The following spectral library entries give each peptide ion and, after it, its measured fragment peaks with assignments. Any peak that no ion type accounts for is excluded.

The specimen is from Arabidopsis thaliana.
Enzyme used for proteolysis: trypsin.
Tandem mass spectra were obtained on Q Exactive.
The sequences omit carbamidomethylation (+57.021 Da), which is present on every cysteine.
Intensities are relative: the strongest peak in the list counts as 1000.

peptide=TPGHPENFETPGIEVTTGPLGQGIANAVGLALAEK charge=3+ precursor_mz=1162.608
347.197 | 101 (y3)
393.192 | 68 (b4)
397.213 | 118 (int. PGIE)
460.276 | 102 (y4)
531.311 | 124 (y5)
597.325 | 52 (int. PGIEVT)
632.786 | 69 (b12^2)
689.331 | 90 (b13^2)
701.424 | 293 (y7)
718.307 | 43 (int. PENFET)
733.326 | 25 (b7)
744.841 | 37 (b14-18^2)
753.849 | 251 (b14^2)
800.494 | 130 (y8)
803.381 | 94 (b15^2)
811.463 | 209 (y17^2)
830.979 | 33 (y18-18^2)
839.984 | 155 (y18^2)
853.907 | 67 (b16^2)
871.530 | 101 (y9)
880.395 | 36 (b8)
895.422 | 35 (b17-18^2)
985.576 | 239 (y10)
1009.436 | 264 (b9)
1039.570 | 35 (y11-17)
1056.612 | 561 (y11)
1082.494 | 35 (a10)
1092.474 | 341 (b10-18)
1110.489 | 908 (b10)
1122.041 | 74 (b22-17^2)
1159.047 | 33 (b23^2)
1169.689 | 131 (y12)
1188.657 | 54 (y25^2)
1226.715 | 718 (y13)
1264.567 | 117 (b12)
1337.748 | 61 (y14-17)
1354.778 | 233 (y14)
1377.651 | 368 (b13)
1411.792 | 820 (y15)
1506.698 | 415 (b14)
1605.749 | 616 (b15)
1621.932 | 1000 (y17)
1678.954 | 887 (y18)
1688.799 | 164 (b16-18)
1706.810 | 305 (b16)
1779.992 | 411 (y19)
1789.858 | 201 (b17-18)
1807.857 | 214 (b17)
1864.886 | 517 (b18)
1881.031 | 566 (y20)
Confidence: firm, 99%

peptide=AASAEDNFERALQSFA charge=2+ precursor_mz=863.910
537.731 | 73 (b10-17^2)
546.242 | 152 (b10^2)
572.758 | 97 (b11-18^2)
581.758 | 187 (b11^2)
702.334 | 38 (b13^2)
736.842 | 86 (b14-18^2)
792.445 | 158 (y7)
921.480 | 128 (y8)
1068.545 | 182 (y9)
1091.482 | 277 (b10)
1162.515 | 566 (b11)
1182.594 | 319 (y10)
1247.603 | 440 (a12)
1257.578 | 213 (b12-18)
1275.598 | 1000 (b12)
1297.617 | 714 (y11)
1375.656 | 146 (a13)
1403.661 | 665 (b13)
1408.654 | 197 (y12-18)
1426.670 | 563 (y12)
1472.676 | 276 (b14-18)
1490.700 | 256 (b14)
1497.699 | 214 (y13)
1584.740 | 263 (y14)
Confidence: firm, 99%

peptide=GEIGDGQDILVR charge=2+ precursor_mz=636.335
500.356 | 117 (y4)
543.300 | 39 (y10^2)
615.386 | 69 (y5)
800.470 | 323 (y7)
915.494 | 217 (y8)
954.505 | 59 (y9-18)
972.513 | 1000 (y9)
1085.592 | 102 (y10)
Confidence: firm, 99%

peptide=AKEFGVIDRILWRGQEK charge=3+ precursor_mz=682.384
593.346 | 63 (y9^2)
658.701 | 106 (y16^3)
707.404 | 30 (y11^2)
756.939 | 26 (y12^2)
776.938 | 19 (y13-17^2)
785.450 | 215 (y13^2)
850.463 | 78 (y14-17^2)
858.982 | 563 (y14^2)
914.497 | 175 (y15-18^2)
923.505 | 1000 (y15^2)
987.555 | 17 (y16^2)
1029.588 | 14 (y8)
Confidence: firm, 99%

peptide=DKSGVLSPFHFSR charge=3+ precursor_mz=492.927
395.701 | 397 (y6^2)
409.222 | 277 (y3)
439.217 | 284 (y7^2)
546.283 | 390 (y4)
617.318 | 189 (y11^2)
693.346 | 229 (y5)
790.404 | 1000 (y6)
877.434 | 663 (y7)
990.517 | 360 (y8)
Confidence: firm, 99%